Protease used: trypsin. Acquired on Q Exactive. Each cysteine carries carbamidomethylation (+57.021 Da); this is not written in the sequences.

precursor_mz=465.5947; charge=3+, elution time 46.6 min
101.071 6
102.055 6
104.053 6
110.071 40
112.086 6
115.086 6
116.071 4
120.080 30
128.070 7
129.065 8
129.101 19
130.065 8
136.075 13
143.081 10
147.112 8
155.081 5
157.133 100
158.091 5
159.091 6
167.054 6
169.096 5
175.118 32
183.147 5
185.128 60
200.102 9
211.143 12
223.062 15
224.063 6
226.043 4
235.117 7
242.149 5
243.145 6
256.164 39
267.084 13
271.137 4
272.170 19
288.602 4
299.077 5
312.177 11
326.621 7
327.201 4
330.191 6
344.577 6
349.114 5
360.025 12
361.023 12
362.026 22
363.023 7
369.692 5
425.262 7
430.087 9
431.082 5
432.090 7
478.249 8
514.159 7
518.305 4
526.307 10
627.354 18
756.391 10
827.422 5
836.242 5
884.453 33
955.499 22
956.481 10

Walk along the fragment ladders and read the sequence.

With a charge of 3+, the precursor at m/z 465.5947 amounts to 1393.762 Da as a neutral molecule.

y ions: C-terminus first, starting mass water plus a proton (19.018):
y1 175.118: +156.100 = R
y2 312.177: +137.059 = H
y3 425.262: +113.085 = L/I
y4 526.307: +101.045 = T
y5 627.354: +101.047 = T
y6 756.391: +129.037 = E
y 884.453: +128.062 = a gap (could be Q, or A + G, in either order)
y 955.499: +71.046 = A
Last y ion to whole peptide (MH+): 439.27 = an unresolved gap

We read the b series from the N-terminus, starting from a proton (1.007):
b2 185.128: +184.121 = a gap (could be A + L/I, in either order)
b3 256.164: +71.036 = A
b4 327.201: +71.037 = A

Between the cleavages of b 327.201 and y 955.499, by the precursor mass: 113.08 = L/I

Reading, N- to C-terminus: <gap 184.121>AALA<gap 128.062>ETTLHR (unresolved stretches are given as masses). Leu and Ile weigh the same, so both are written L.

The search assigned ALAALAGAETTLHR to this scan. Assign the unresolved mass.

Gap 184.121 -> AL (184.121)
Gap 128.062 -> GA (128.059)
Calculated mass 1393.768 Da; observed 1393.762 Da.

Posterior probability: 99%
Fragment matches: 101.071 (internal AG-CO) | 102.055 (imm E) | 110.071 (imm H) | 112.086 (imm R-NH3) | 115.086 (internal AA-CO) | 129.065 (internal AG) | 143.081 (internal AA) | 157.133 (a2) | 158.091 (y1-NH3) | 175.118 (y1) | 185.128 (b2) | 200.102 (internal AGA) | 242.149 (internal LAG) | 256.164 (b3) | 312.177 (y2) | 327.201 (b4) | 369.692 (y6-H2O^2) | 425.262 (y3) | 478.249 (y9^2) | 526.307 (y4) | 627.354 (y5) | 756.391 (y6) | 884.453 (y8) | 955.499 (y9)